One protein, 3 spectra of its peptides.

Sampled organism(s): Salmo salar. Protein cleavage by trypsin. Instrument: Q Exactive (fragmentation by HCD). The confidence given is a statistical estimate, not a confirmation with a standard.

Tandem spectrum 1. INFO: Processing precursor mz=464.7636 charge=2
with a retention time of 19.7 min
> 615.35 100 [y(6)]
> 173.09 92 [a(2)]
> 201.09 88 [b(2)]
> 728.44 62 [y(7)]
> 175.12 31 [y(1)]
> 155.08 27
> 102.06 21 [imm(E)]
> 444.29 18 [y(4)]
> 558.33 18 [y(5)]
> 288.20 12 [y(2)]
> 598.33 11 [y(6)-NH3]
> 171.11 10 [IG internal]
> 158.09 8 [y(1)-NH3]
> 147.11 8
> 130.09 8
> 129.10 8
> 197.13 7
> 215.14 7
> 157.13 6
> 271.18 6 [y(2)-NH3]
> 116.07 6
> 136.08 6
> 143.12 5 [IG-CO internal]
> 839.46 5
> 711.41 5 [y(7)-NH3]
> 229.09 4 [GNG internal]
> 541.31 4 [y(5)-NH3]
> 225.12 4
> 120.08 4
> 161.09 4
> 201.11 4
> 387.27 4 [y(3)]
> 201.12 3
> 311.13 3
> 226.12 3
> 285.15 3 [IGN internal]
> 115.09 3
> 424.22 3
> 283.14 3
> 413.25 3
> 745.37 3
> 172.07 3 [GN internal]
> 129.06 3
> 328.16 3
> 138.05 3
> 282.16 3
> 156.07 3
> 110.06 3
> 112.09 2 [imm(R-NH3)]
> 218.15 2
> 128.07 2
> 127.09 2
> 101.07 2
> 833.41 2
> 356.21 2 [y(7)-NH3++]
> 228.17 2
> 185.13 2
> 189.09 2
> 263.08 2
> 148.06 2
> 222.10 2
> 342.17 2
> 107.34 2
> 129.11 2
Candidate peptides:
1) AEIGNGVLR, firm, 99%

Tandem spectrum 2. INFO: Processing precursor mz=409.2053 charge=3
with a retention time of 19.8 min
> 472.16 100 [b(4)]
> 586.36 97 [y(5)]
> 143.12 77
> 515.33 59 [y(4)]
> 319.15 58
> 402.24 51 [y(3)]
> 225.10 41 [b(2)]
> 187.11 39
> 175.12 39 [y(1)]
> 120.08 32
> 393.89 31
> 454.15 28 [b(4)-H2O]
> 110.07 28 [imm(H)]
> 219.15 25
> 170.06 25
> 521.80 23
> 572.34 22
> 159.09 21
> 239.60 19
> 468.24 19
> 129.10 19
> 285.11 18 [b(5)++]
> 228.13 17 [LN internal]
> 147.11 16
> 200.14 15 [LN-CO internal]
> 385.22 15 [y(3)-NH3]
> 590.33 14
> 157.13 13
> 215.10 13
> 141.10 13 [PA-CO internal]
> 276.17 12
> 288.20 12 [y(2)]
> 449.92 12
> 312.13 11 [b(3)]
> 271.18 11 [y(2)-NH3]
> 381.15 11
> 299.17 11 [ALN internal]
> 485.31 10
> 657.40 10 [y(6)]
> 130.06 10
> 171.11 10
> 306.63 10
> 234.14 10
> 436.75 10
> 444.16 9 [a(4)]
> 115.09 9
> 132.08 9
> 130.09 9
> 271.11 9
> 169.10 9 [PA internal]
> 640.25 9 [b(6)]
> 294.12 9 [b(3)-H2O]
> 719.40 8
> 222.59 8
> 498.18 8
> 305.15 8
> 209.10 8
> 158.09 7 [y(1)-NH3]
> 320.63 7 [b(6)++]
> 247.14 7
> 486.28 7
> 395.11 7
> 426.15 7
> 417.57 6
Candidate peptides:
1) SHSC[+57.0215]PAALNIR, good, 90%

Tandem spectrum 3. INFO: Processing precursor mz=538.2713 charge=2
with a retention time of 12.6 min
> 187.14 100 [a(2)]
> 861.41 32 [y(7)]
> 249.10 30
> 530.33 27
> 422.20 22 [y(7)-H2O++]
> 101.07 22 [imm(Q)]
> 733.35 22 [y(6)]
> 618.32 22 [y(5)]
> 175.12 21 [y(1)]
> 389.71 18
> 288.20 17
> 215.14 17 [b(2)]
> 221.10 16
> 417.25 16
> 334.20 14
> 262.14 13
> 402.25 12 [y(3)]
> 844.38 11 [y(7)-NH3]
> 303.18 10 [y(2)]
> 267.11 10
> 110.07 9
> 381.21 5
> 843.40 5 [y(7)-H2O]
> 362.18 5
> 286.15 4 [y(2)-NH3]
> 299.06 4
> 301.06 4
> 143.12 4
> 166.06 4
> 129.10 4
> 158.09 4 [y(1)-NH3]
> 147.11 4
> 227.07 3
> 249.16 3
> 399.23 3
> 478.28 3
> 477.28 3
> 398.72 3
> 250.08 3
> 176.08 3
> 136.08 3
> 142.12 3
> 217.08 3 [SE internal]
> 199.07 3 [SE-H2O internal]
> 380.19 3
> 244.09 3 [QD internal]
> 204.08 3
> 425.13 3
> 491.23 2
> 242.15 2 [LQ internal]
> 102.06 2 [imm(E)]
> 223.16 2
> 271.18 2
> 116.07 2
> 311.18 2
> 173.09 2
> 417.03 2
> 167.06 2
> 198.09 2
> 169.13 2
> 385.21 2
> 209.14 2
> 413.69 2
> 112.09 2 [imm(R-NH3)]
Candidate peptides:
1) TLQDSEVQR, firm, 99%

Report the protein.
Vitamin K-dependent protein S isoform X1 (LOC106612582, A0A1S3SYC9).

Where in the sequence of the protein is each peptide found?
AEIGNGVLR (179-187), TLQDSEVQR (227-235), SHSCPAALNIR (415-425).

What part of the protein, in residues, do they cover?
7% coverage, from 29 of 428 residues.